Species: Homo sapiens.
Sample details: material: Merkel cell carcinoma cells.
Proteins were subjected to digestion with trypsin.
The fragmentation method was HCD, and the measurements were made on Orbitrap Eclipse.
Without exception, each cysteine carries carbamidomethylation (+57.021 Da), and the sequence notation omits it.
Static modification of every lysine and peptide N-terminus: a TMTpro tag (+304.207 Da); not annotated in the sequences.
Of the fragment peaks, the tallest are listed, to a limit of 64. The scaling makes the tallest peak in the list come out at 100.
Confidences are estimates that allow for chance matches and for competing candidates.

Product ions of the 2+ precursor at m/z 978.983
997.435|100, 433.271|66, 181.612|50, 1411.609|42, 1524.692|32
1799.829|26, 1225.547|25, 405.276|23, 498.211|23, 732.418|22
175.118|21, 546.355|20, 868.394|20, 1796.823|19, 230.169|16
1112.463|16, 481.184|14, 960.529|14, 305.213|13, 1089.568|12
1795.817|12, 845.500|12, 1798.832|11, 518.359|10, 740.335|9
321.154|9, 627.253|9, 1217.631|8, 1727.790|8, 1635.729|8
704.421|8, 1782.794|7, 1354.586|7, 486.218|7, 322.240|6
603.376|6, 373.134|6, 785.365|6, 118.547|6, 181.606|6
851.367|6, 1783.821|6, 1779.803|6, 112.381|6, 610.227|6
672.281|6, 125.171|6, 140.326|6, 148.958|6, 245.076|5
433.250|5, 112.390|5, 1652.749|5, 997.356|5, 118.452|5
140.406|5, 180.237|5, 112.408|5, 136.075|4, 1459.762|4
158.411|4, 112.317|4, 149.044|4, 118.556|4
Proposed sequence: QIGEIDEQIECYR
How sure: 99%
Modifications: only the fixed ones | Formula: C77[13C]7H134N20[15N]2O29S | Theoretical neutral mass: 1955.9583 Da | Explained intensity: 68% | Neutral mass: 1955.951 Da
Identified fragments:
- 136.075: immonium Y
- 175.118: y1
- 245.076: internal DE
- 305.213: intact tag
- 321.154: y2-NH3
- 373.134: internal DEQ
- 405.276: a1
- 433.271: b1
- 481.184: y3-NH3
- 486.218: internal IDEQ
- 498.211: y3
- 518.359: a2
- 546.355: b2
- 603.376: b3
- 610.227: y4-NH3
- 627.253: y4
- 704.421: a4
- 732.418: b4
- 740.335: y5
- 845.500: b5
- 851.367: y6-NH3
- 868.394: y6
- 960.529: b6
- 997.435: y7
- 1089.568: b7
- 1112.463: y8
- 1217.631: b8
- 1225.547: y9
- 1354.586: y10
- 1411.609: y11
- 1459.762: b10
- 1524.692: y12